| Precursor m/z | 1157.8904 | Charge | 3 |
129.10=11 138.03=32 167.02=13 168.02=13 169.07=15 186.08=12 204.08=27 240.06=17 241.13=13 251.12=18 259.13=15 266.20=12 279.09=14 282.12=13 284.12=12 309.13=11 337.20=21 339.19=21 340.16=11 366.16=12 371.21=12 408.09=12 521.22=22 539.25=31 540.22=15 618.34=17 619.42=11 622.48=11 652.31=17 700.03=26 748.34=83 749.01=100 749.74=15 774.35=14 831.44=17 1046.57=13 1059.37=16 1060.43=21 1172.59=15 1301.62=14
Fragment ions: nothing assigned
Candidate: unidentified
Precursor neutral mass: 3470.649 Da

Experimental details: In terms of species, the sample is from Mus musculus. Instrument = Orbitrap Fusion Lumos. Low-resolution MS/MS; allow 0.5 m/z on fragment masses.